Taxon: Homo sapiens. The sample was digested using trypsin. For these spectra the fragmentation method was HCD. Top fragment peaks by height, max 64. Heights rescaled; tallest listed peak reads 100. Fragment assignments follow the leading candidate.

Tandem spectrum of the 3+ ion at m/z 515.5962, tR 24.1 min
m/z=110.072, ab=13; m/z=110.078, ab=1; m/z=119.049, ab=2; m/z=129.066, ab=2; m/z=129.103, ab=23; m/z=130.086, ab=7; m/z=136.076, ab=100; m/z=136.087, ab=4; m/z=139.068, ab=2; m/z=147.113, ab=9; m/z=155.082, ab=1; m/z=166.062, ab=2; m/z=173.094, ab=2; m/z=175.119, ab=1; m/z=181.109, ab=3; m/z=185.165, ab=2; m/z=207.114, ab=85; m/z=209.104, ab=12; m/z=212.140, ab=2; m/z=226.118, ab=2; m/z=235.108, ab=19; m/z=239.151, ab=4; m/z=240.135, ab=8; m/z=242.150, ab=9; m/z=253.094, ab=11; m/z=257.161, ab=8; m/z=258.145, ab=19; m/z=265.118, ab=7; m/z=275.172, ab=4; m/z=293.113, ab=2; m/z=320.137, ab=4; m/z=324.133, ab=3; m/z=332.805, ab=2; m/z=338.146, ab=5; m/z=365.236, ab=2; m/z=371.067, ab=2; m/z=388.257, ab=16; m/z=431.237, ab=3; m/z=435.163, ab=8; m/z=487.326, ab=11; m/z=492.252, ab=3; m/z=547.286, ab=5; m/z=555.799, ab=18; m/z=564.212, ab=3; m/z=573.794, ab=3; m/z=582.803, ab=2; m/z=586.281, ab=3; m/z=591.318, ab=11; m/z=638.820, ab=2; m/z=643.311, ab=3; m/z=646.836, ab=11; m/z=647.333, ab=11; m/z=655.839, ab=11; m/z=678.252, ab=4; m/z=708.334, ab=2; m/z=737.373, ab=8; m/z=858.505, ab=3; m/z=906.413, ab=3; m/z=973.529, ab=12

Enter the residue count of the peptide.
A total of 13 residues.

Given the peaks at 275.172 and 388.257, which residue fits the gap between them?
The difference is 113.085, which corresponds to leucine or isoleucine (L/I), residue mass 113.084.

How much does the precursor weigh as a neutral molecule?
The calculation (m/z − 1.00728) × 3 returns 1543.767 Da.

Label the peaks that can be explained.
147.11  y1
275.17  y2
388.26  y3
487.33  y4
365.24  y6^2
858.51  y7
973.53  y8
555.80  y9^2
591.32  y10^2
655.84  y11^2
737.37  y12^2
235.11  b2
129.10  y1-H2O
130.09  y1-NH3
257.16  y2-H2O
258.15  y2-NH3
547.29  y9-NH3^2
582.80  y10-NH3^2
646.84  y11-H2O^2
647.33  y11-NH3^2
207.11  a2
181.11  internal AH-CO
209.10  internal AH
242.15  internal LQ
253.09  internal HD
265.12  internal YE-CO
293.11  internal YE
320.14  internal EAH-H2O
324.13  internal AHD
338.15  internal EAH
110.07  H immonium
136.08  Y immonium

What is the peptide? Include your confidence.
  AYEAHDENKVLQK (99%)

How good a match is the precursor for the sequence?
Compared with the calculated m/z (515.5950), the error amounts to +2.4 ppm.